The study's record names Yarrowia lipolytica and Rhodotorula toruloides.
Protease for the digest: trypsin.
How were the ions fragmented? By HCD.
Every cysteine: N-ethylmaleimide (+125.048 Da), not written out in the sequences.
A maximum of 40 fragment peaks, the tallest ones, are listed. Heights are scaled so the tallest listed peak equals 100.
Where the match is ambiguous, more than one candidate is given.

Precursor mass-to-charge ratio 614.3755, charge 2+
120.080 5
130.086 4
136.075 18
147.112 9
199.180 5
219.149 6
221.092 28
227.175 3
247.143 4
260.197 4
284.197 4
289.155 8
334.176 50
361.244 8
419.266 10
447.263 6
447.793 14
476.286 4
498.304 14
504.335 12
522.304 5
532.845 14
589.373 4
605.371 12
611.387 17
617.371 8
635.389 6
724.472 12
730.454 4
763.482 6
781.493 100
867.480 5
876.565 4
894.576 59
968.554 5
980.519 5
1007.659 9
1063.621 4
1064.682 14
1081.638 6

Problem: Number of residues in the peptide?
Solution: It has 11 residues.

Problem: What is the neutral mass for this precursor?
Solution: That works out to 1226.736 Da: (m/z − 1.00728) × 2.

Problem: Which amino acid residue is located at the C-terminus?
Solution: The residue is lysine (K).

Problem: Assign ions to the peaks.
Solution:
147.112 → y1 +K
260.197 → y2 +I
361.244 → y3 +T
498.304 → y4 +H
611.387 → y5 +L
724.472 → y6 +L
781.493 → y7 +G
894.576 → y8 +L
447.793 → y8 2+
1007.659 → y9 +L
504.335 → y9 2+
1064.682 → y10 +G
532.845 → y10 2+
221.092 → b2 +YG
334.176 → b3 +L
447.263 → b4 +L
617.371 → b6 +GL
730.454 → b7 +L
968.554 → b9 +HT
1081.638 → b10 +I
130.086 → y1-NH3
763.482 → y7-H2O
876.565 → y8-H2O
1063.621 → b10-H2O
419.266 → a4
589.373 → a6
605.371 → prec-H2O 2+
199.180 → int(LL-CO)
227.175 → int(LL)
284.197 → int(GLL)
136.075 → immonium Y

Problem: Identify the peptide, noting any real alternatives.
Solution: YGLLGLLHTIK [confident]